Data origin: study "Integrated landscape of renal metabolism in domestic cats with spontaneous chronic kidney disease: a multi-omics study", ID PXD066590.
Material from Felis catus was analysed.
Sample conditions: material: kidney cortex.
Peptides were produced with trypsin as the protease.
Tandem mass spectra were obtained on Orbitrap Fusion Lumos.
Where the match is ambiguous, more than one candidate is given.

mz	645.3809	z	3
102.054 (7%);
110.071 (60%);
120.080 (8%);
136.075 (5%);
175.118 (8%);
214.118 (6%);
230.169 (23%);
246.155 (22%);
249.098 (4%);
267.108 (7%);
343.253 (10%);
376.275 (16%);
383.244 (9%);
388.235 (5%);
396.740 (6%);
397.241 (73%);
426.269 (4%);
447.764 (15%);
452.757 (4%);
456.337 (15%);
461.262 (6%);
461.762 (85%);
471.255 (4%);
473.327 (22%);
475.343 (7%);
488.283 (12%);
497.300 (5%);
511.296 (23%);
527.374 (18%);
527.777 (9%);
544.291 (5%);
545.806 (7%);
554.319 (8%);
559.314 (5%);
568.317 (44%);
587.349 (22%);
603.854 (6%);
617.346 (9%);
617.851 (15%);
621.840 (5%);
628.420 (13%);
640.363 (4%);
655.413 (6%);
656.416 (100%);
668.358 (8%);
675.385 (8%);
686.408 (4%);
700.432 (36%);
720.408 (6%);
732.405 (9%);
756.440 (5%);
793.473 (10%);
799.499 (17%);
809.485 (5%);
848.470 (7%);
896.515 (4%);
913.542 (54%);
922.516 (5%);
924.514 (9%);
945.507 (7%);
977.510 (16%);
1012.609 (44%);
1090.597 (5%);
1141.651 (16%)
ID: [TMT6plex]-LLAEHEVNVLVLEAR
Certainty: very high, 99%
Modified residues: a TMT 6/10/11-plex tag on the N-terminus; Elemental formula: C84[13C]4H149N22[15N]O25; Calculated monoisotopic mass: 1933.1200 Da; Mass error: +0.5 ppm; Intensity explained: 76%; Backbone bonds with an ion: 13 of 14; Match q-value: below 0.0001; From protein: Amine oxidase (MAOA, A0ABI7VU70); Observed mass: 1933.121 Da; Order not fixed by the main ion series: L12-E13
Assignments:
102.054 (7%) = immonium E;
110.071 (60%) = immonium H;
120.080 (8%) = ?;
136.075 (5%) = ?;
175.118 (8%) = y1;
214.118 (6%) = int VN;
230.169 (23%) = cleaved tag;
246.155 (22%) = y2;
249.098 (4%) = int EH-H2O;
267.108 (7%) = int EH;
343.253 (10%) = b1;
376.275 (16%) = ?;
383.244 (9%) = ?;
388.235 (5%) = b5-H2O(2+);
396.740 (6%) = ?;
397.241 (73%) = b5(2+);
426.269 (4%) = int VNVL;
447.764 (15%) = ?;
452.757 (4%) = b6-H2O(2+);
456.337 (15%) = b2;
461.262 (6%) = ?;
461.762 (85%) = b6(2+);
471.255 (4%) = y4-NH3;
473.327 (22%) = ?;
475.343 (7%) = ?;
488.283 (12%) = y4;
497.300 (5%) = ?;
511.296 (23%) = b7(2+);
527.374 (18%) = b3;
527.777 (9%) = ?;
544.291 (5%) = ?;
545.806 (7%) = ?;
554.319 (8%) = ?;
559.314 (5%) = b8-H2O(2+);
568.317 (44%) = b8(2+);
587.349 (22%) = y5;
603.854 (6%) = ?;
617.346 (9%) = ?;
617.851 (15%) = b9(2+);
621.840 (5%) = ?;
628.420 (13%) = a4;
640.363 (4%) = ?;
655.413 (6%) = ?;
656.416 (100%) = b4;
668.358 (8%) = ?;
675.385 (8%) = ?;
686.408 (4%) = ?;
700.432 (36%) = y6;
720.408 (6%) = ?;
732.405 (9%) = ?;
756.440 (5%) = ?;
793.473 (10%) = b5;
799.499 (17%) = y7;
809.485 (5%) = ?;
848.470 (7%) = ?;
896.515 (4%) = y8-NH3;
913.542 (54%) = y8;
922.516 (5%) = b6;
924.514 (9%) = ?;
945.507 (7%) = ?;
977.510 (16%) = ?;
1012.609 (44%) = y9;
1090.597 (5%) = ?;
1141.651 (16%) = y10